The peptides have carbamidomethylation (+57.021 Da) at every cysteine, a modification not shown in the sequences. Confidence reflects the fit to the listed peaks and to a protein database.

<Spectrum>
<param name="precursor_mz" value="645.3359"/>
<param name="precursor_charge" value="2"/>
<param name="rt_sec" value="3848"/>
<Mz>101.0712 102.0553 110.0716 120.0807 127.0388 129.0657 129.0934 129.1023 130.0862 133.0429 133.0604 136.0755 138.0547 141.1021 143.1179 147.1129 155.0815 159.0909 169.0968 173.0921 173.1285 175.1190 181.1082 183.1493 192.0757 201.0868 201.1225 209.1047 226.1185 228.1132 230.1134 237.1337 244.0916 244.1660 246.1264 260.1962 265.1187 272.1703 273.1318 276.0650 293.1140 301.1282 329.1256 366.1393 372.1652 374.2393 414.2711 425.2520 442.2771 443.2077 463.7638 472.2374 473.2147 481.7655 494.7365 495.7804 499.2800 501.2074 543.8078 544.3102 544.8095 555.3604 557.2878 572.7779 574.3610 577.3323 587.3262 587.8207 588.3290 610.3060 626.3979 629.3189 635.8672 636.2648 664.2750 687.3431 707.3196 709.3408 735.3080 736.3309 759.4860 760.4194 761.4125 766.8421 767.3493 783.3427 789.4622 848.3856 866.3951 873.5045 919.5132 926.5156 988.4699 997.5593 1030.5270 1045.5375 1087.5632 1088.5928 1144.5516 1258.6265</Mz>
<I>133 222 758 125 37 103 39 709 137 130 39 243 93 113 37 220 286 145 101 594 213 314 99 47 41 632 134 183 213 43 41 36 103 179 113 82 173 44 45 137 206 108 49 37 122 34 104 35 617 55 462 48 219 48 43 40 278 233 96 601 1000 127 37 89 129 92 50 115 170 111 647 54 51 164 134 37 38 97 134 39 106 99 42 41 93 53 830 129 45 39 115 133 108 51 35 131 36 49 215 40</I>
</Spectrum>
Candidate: YEAHYAIPIGR
Certainty: secure
Runners-up: none in contention
Modified residues: none | Calculated mass: 1288.6564 Da | Intensity explained: 37% | From protein: 40S ribosomal protein S8 (NEMVEDRAFT_v1g195152, A7T0C1) | Taxon: Nematostella vectensis | Neutral mass: 1288.657 Da | Termini: one end was not made by the enzyme | Order taken from the database: Y1-E2, P8-G10
Peak identities:
* 102.06 = imm. E
* 110.07 = imm. H
* 136.08 = imm. Y
* 175.12 = y1
* 265.12 = a2
* 293.11 = b2
* 372.17 = AHY internal
* 425.25 = y4-NH3
* 442.28 = y4
* 463.76 = y8++
* 473.21 = a4
* 499.28 = y9++
* 501.21 = b4
* 555.36 = y5
* 626.40 = y6
* 664.28 = b5
* 735.31 = b6
* 789.46 = y7
* 848.39 = b7
* 926.52 = y8
* 997.56 = y9

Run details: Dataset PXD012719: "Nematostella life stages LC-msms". The sample comes from Nematostella vectensis. Enzymatic digestion was performed using trypsin. The measurements used Q Exactive as the mass spectrometer and HCD for fragmentation.